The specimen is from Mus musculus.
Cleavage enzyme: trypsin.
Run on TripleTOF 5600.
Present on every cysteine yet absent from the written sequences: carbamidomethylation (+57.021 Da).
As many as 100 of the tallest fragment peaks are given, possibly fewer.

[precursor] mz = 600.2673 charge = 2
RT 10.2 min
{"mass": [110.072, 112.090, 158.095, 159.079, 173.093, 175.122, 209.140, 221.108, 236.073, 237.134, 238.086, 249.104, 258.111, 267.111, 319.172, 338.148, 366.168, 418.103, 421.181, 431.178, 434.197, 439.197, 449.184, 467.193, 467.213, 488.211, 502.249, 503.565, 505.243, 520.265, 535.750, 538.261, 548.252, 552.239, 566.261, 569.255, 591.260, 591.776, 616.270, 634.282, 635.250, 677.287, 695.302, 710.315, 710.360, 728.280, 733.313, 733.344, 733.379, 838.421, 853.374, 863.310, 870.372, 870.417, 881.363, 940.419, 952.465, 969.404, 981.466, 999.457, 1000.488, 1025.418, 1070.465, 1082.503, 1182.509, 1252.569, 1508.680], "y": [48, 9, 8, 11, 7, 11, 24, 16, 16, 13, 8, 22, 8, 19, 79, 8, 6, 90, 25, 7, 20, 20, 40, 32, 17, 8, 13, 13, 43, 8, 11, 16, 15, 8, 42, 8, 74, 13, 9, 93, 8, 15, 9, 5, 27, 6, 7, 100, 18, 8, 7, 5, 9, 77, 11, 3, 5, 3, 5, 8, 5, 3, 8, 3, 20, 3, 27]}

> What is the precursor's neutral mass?
Neutral mass = 2 × (m/z − 1.00728) = 1198.520 Da.

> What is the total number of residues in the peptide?
Residues: 11.

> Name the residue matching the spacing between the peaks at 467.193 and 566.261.
The gap is 99.068, which matches valine (V), residue mass 99.068.

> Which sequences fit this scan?
EAEHVEADSGR, 99%

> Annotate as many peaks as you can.
175.12 [y1], 319.17 [y3], 434.20 [y4], 505.24 [y5], 634.28 [y6], 733.34 [y7], 870.42 [y8], 999.46 [y9], 1070.47 [y10], 535.75 [y10^2+], 467.19 [b4], 566.26 [b5], 695.30 [b6], 881.36 [b8], 1025.42 [b10], 158.10 [y1-NH3], 488.21 [y5-NH3], 616.27 [y6-H2O], 853.37 [y8-NH3], 449.18 [b4-H2O], 548.25 [b5-H2O], 677.29 [b6-H2O], 173.09 [a2], 439.20 [a4], 538.26 [a5], 591.26 [precursor-H2O^2+], 209.14 [int(HV-CO)], 237.13 [int(HV)], 267.11 [int(EH)], 338.15 [int(AEH)], 110.07 [imm H]

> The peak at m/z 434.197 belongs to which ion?
m/z 434.197 is assigned as y4, that is, the last 4 residues (DSGR), charge 1+.

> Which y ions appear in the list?
y1, y3, y4, y5, y6, y7, y8, y9 and y10.